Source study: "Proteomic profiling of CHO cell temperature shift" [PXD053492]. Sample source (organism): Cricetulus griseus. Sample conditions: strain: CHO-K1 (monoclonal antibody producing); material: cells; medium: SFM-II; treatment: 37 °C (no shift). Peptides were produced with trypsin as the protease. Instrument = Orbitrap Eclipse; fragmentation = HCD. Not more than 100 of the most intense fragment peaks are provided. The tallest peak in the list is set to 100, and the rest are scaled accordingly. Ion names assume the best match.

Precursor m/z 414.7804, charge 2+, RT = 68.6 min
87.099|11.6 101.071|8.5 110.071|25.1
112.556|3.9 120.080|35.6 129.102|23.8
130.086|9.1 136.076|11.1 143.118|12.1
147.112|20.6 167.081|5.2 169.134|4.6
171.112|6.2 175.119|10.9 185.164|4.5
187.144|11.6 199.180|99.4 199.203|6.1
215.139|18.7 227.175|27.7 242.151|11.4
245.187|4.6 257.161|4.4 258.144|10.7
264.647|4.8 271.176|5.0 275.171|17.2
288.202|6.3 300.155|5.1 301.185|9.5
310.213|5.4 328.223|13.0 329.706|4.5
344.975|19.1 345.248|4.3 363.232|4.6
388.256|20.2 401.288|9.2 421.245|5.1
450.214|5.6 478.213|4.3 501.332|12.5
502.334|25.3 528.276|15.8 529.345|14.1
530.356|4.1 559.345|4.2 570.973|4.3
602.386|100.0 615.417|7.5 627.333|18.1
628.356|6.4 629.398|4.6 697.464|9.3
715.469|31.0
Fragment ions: 147.11: y1 +K, 275.17: y2 +Q, 388.26: y3 +L, 501.33: y4 +L, 602.39: y5 +T, 715.47: y6 +L, 227.18: b2 +LL, 328.22: b3 +T, 129.10: y1-H2O, 130.09: y1-NH3, 257.16: y2-H2O, 258.14: y2-NH3, 697.46: y6-H2O, 310.21: b3-H2O, 199.18: a2, 187.14: internal LT-CO, 215.14: internal LT, 242.15: internal LQ, 101.07: Imm-Q
Putative IDs:
* LLTLLQK - near certain, 99%
Theoretical neutral mass: 827.5480 Da
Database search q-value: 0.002
Observed mass: 827.546 Da